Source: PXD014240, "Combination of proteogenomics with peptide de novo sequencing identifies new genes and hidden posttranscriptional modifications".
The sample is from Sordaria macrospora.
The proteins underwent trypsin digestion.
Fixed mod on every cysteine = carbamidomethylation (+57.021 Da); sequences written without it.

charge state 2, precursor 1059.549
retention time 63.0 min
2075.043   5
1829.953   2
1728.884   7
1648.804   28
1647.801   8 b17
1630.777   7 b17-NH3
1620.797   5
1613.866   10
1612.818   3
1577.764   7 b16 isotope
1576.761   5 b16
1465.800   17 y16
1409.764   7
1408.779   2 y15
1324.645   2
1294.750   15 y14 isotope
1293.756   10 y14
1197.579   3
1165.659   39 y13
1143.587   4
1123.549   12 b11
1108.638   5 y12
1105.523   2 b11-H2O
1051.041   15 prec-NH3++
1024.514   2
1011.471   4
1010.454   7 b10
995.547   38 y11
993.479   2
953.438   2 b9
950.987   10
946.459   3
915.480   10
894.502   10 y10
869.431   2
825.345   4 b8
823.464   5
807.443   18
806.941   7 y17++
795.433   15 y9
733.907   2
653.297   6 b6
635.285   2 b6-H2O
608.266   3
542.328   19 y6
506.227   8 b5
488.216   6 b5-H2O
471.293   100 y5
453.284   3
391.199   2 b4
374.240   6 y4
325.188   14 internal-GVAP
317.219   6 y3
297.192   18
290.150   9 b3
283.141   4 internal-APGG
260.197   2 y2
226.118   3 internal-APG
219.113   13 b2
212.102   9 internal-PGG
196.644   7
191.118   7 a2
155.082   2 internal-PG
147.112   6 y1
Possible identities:
1. AFATDFGDKGITVN[-17.0265]GVAPGGIK (moderate, 70%)
2. other (very weak, 30%)